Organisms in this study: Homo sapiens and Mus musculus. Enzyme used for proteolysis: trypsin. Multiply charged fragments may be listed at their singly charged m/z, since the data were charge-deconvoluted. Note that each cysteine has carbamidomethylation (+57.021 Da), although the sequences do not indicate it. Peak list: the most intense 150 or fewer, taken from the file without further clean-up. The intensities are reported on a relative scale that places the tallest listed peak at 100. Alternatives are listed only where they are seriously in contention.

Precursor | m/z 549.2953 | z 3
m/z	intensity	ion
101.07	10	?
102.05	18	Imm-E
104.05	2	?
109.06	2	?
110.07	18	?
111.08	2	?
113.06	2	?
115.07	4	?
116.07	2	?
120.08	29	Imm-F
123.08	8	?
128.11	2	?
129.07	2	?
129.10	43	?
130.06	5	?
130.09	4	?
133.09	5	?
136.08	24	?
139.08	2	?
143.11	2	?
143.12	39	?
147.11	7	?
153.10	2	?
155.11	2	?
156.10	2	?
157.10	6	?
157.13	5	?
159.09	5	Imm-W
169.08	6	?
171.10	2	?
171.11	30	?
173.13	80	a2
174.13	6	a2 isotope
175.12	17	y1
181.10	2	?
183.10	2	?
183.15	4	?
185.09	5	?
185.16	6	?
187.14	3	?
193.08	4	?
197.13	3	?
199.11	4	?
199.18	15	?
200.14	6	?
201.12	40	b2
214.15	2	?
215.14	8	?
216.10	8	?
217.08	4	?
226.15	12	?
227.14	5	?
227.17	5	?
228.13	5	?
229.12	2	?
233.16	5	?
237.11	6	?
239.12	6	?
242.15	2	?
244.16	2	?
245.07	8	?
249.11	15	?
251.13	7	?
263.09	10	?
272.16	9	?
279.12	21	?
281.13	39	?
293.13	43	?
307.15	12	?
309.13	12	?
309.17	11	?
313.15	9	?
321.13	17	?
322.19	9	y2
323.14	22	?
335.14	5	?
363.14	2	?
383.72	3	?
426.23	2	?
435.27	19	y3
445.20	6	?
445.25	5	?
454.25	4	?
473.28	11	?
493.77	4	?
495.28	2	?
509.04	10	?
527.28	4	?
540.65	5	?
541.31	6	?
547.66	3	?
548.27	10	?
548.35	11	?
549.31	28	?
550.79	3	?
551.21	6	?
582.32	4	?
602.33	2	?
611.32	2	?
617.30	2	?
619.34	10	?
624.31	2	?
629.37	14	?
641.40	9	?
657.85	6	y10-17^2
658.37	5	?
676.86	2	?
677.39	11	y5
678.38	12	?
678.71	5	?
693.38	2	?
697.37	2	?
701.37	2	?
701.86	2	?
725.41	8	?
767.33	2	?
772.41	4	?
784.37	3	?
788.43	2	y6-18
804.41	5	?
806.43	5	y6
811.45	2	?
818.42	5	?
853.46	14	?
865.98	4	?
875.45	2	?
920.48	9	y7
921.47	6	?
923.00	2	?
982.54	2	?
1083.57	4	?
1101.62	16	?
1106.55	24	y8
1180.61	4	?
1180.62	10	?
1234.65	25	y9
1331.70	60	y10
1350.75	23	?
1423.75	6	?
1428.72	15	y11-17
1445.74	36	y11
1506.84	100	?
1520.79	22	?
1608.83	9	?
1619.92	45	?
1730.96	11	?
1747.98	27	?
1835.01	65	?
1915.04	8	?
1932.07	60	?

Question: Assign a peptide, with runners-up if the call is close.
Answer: SLNPKWNEEILFR (99%)

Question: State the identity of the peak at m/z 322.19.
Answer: The ion y2 accounts for m/z 322.19: the last 2 residues (FR), charge 1+.

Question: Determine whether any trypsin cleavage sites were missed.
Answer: 1, located after K5.

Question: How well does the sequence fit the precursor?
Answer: That is an error of +1.0 ppm, since the calculated m/z is 549.2947.